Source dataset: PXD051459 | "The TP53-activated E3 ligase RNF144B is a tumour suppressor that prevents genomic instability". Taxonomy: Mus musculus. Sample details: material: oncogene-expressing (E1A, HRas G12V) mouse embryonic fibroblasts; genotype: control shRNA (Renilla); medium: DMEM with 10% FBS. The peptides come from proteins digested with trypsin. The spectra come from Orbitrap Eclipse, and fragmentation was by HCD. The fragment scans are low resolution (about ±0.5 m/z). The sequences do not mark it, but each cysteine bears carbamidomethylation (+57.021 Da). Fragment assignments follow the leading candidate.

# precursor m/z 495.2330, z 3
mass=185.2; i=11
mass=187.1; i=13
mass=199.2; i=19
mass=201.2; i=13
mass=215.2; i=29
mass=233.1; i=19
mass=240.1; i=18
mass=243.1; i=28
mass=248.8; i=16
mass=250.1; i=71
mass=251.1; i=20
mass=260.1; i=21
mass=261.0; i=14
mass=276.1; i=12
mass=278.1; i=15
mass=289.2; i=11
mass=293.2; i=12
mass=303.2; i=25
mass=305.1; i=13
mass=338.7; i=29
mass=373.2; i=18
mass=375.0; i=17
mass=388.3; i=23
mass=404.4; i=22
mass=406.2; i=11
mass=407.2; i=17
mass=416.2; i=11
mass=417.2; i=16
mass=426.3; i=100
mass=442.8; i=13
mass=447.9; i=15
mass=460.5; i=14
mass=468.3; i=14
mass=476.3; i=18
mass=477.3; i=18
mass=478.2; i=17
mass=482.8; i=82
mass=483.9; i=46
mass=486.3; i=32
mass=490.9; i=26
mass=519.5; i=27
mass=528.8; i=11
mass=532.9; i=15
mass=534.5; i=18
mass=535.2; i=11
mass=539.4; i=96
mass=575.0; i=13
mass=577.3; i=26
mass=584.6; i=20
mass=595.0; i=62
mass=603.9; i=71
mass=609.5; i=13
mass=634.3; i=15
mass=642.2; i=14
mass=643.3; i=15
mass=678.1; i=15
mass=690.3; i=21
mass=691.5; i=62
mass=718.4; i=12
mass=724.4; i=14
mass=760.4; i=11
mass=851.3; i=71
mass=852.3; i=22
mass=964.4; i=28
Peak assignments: y2 +RK at 303.2, y3 +T at 404.4, y4 +N[Deamidated] at 519.5, y5 +D at 634.3, y6 +G at 691.5, y7 +C at 851.3, y8 +L at 964.4, y8++ at 482.8, y9++ +L at 539.4, y10++ +E at 603.9, b2 +NY at 278.1, b3 +E at 407.2, y10-H2O++ at 595.0, a2 at 250.1, y7 isotope at 852.3
Candidates, best first:
  NYELLCGDN[Deamidated]TRK (0.95)
PTMs: deamidation on N9
Formula: C61H98N18O23S
Calculated mass: 1482.6773 Da
Precursor error: -0.1 ppm
Intensity explained: 42%
Bond coverage: 9 of 11
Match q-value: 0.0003
Protein: Serotransferrin (TF, Q29443)
Location: 245-256
Species: Bos taurus
Order not shown by the fragments: N1-Y2, R11-K12